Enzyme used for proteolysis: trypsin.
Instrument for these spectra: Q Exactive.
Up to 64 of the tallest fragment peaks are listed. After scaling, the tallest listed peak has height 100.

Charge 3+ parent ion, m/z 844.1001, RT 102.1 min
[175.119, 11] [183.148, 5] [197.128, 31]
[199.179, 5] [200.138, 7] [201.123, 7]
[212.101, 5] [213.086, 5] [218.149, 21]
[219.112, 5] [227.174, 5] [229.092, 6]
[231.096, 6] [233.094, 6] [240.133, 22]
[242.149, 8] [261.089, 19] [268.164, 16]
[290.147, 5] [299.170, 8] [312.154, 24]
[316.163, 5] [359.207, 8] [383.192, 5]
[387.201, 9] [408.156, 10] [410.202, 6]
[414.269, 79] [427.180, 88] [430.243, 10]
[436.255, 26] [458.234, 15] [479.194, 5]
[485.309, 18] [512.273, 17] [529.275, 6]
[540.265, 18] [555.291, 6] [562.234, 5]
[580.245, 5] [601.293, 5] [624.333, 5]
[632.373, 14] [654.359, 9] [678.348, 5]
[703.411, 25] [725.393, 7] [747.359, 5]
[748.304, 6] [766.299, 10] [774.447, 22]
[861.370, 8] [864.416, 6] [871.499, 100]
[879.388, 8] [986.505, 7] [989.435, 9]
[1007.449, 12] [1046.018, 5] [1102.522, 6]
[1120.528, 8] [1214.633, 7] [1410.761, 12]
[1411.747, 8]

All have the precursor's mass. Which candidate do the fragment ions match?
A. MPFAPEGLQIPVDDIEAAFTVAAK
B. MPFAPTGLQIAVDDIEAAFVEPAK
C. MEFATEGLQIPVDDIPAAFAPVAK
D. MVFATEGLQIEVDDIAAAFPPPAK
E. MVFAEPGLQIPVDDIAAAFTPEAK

Answer: C

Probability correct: 0.99
Matched peaks: y2 (218.149) | y4 (414.269) | y5 (485.309) | y6 (632.373) | y7 (703.411) | y8 (774.447) | y9 (871.499) | y9^2+ (436.255) | y12 (1214.633) | y14 (1410.761) | b2 (261.089) | b3 (408.156) | b4 (479.194) | b5 (580.245) | b7 (766.299) | b8 (879.388) | b9 (1007.449) | b10 (1120.528) | y2-H2O (200.138) | y2-NH3 (201.123) | b5-H2O (562.234) | b8-H2O (861.370) | b9-H2O (989.435) | b10-H2O (1102.522) | a2 (233.094) | internal-PV (197.128) | internal-TE-H2O (213.086) | internal-FA (219.112) | internal-TE (231.096) | internal-PAA (240.133) | internal-LQ (242.149) | internal-APV (268.164) | internal-AAF (290.147) | internal-GLQ (299.170) | internal-PVD (312.154) | internal-FAP (316.163) | internal-PAAF (387.201) | internal-PVDD (427.180) | internal-PAAFA (458.234) | internal-PVDDI (540.265) | internal-PAAFAP (555.291)